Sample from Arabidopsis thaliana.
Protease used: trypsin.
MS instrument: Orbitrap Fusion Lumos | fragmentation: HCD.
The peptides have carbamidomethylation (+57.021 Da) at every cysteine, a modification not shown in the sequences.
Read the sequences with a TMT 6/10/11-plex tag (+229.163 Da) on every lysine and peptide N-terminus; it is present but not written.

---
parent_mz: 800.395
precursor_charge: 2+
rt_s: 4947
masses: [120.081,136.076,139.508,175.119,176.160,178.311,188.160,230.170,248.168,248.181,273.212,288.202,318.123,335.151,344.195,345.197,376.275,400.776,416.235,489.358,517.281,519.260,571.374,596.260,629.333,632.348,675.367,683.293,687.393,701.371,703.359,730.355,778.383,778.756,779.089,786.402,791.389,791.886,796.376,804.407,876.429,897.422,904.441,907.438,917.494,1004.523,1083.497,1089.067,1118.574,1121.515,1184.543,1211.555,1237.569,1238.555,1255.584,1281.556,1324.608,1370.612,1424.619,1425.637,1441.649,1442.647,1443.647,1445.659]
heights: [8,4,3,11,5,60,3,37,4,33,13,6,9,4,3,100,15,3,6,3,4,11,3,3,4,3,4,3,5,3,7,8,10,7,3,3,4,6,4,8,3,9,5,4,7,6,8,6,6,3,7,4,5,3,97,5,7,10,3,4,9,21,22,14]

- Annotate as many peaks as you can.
  - 175.119: y1 +R
- 335.151: y2 +C
- 596.260: y4 +NF
- 683.293: y5 +S
- 796.376: y6 +L
- 897.422: y7 +T
- 1083.497: y8 +W
- 1184.543: y9 +T
- 1255.584: y10 +A
- 345.197: b1 +N[Deamidated]
- 416.235: b2 +A
- 517.281: b3 +T
- 703.359: b4 +W
- 804.407: b5 +T
- 917.494: b6 +L
- 1004.523: b7 +S
- 1118.574: b8 +N
- 318.123: y2-NH3
- 1237.569: y10-H2O
- 1238.555: y10-NH3
- 786.402: b5-H2O
- 675.367: a4
- 791.389: precursor-H2O^2+
- 791.886: precursor-NH3^2+
- 120.081: F immonium
- 230.170: tag ion

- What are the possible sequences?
  N[Deamidated]ATWTLSNFCR (0.99)

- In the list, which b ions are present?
  b1, b2, b3, b4, b5, b6, b7 and b8.